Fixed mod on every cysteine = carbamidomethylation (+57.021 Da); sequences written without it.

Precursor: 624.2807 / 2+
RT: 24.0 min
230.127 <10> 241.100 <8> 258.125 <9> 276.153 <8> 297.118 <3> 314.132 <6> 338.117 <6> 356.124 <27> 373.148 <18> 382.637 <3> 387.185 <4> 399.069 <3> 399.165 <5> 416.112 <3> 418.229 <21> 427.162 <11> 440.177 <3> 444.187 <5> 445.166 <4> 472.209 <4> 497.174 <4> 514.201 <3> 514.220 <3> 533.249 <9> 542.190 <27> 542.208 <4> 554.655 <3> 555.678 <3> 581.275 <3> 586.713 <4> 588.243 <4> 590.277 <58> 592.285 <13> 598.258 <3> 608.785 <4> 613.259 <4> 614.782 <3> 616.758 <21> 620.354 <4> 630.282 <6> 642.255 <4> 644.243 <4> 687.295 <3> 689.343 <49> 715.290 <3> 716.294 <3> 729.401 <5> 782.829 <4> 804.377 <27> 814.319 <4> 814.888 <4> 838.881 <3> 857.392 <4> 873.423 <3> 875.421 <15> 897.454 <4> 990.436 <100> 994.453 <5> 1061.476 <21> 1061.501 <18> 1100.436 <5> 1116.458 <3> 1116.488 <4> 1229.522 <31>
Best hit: WADADVGDAAEK
Probability: 0.99
Lower-ranked matches: none
Modified residues: none
Theoretical neutral mass: 1246.5466 Da
Mass error: +0.2 ppm
Share of listed intensity explained: 53%
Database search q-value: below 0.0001
Order taken from the database: E11-K12
Assigned peaks:
230.127,a2
258.125,b2
276.153,y2
373.148,b3
418.229,y4
444.187,b4
533.249,y5
590.277,y6
689.343,y7
804.377,y8
857.392,y9-H2O
875.421,y9
990.436,y10
1061.476,y11

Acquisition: Species sampled: Caulobacter vibrioides NA1000. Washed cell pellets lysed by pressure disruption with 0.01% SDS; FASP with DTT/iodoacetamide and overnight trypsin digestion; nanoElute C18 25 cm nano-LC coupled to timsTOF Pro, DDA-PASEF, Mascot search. Recorded for this sample: strain: NA1000; material: whole cells. Digestion: trypsin. Tandem mass spectra were obtained on timsTOF Pro.